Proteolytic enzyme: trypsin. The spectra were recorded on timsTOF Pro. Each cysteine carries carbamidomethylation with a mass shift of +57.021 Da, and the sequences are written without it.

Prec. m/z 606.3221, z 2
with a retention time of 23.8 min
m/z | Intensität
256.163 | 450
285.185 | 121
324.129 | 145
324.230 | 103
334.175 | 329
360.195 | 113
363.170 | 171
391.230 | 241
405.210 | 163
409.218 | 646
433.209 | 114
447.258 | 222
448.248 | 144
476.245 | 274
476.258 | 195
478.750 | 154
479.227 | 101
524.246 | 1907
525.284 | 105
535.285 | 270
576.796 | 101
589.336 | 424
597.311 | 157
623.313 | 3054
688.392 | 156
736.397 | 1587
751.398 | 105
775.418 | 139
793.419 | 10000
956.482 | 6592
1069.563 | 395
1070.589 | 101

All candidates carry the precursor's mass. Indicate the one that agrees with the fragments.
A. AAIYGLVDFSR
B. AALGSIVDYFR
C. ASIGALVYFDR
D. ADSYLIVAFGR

Answer: A
Compare the matched b and y ions: 12 for A, 5 for B, 0 for C and 0 for D.

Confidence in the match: 0.99
What each peak is: 256.163 (b3) | 334.175 (internal-IYG) | 405.210 (internal-AIYG) | 409.218 (y3) | 447.258 (internal-IYGL) | 476.245 (b5) | 478.750 (y8++) | 524.246 (y4) | 535.285 (y9++) | 589.336 (b6) | 597.311 (precursor-H2O++) | 623.313 (y5) | 736.397 (y6) | 793.419 (y7) | 956.482 (y8) | 1069.563 (y9)